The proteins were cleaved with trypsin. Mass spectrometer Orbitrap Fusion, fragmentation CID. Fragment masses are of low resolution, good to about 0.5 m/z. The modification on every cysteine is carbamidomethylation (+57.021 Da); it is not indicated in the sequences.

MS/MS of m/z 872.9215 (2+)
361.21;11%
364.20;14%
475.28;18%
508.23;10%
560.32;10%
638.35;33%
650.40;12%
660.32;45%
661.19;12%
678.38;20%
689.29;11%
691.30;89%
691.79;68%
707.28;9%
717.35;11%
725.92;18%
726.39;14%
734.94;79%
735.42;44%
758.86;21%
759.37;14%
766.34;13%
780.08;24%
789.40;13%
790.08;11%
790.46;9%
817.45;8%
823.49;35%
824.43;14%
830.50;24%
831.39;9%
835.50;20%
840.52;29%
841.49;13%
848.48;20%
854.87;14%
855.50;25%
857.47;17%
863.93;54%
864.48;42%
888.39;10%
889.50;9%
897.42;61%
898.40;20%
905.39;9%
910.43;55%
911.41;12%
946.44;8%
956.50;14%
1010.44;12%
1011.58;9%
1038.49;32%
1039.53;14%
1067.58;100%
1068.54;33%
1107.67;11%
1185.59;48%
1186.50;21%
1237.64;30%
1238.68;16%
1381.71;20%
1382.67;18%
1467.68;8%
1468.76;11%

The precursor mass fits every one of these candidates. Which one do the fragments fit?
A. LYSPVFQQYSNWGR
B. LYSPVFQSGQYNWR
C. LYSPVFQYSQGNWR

The answer is B. A count of matched b and y ions gives 11 for A, 17 for B and 14 for C.

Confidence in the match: very high, 99%
Fragment assignments: 361.21 y2; 475.28 y3; 638.35 y4; 766.34 y5; 823.49 y6; 910.43 y7; 1038.49 y8; 1185.59 y9; 1381.71 y11; 691.30 y11²⁺; 1468.76 y12; 734.94 y12²⁺; 364.20 b3; 560.32 b5; 707.28 b6; 835.50 b7; 1107.67 b10; 817.45 b7-H2O; 905.39 b8-NH3; 863.93 prec-H2O²⁺; 824.43 y6 isotope; 911.41 y7 isotope; 1039.53 y8 isotope; 1186.50 y9 isotope; 1382.67 y11 isotope